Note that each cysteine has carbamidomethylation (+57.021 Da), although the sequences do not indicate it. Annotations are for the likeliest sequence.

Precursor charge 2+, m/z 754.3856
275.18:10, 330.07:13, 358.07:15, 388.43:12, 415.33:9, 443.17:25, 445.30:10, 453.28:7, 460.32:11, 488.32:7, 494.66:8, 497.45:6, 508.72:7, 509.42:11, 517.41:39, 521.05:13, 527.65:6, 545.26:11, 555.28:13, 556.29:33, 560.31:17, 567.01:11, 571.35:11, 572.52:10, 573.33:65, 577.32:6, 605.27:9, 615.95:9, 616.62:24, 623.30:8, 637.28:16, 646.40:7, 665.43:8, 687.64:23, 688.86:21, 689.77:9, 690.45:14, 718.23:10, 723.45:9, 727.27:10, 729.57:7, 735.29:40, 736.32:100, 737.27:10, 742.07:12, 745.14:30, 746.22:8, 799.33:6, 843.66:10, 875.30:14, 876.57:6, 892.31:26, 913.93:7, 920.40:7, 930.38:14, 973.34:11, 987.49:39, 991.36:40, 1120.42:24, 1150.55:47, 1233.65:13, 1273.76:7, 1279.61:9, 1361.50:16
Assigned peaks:
* 275.18 = y2
* 517.41 = y4
* 930.38 = y8
* 987.49 = y9
* 494.66 = y9^2
* 1150.55 = y10
* 1279.61 = y11
* 358.07 = b3
* 521.05 = b4
* 892.31 = b8
* 991.36 = b9
* 1120.42 = b10
* 1233.65 = b11
* 1361.50 = b12
* 875.30 = b8-17
* 973.34 = b9-18
* 330.07 = a3
* 745.14 = parent-18^2
Sequence: DLEYGSNIVEIQK
How sure: very high, 99%
Mods: none | Calculated monoisotopic mass: 1506.7566 Da | Precursor error: +0.0 ppm | Bonds covered: 9 of 12 | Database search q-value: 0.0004 | From protein: Adenine phosphoribosyltransferase (apt, A0A5D0WVL9) | Position in protein: 93-105 | Measured neutral mass: 1506.757 Da | Cleavage: one end was not made by the enzyme | Order taken from the database: D1-L2, S6-I8

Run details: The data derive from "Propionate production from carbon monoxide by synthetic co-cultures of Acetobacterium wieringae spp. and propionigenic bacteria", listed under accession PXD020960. Organisms in this study: Acetobacterium wieringae and Anaerotignum neopropionicum DSM 3847. The sample: strain: Acetobacterium wieringae strain JM + Anaerotignum neopropionicum DSM 3847; material: cell pellet; treatment: carbon monoxide with 20 mM acetate; medium: basal medium with 1 mM formate, 0.1 g/L yeast extract, 20 mM acetate, CO/N2/CO2 (50:30:20) headspace; time: day 15; extract: SDS lysate, in-gel trypsin digest; fraction: gel slice 3. Enzymatic digestion was performed using trypsin. These are CID spectra acquired on LTQ Orbitrap. Fragments were measured at unit resolution, so match them within 0.5 m/z.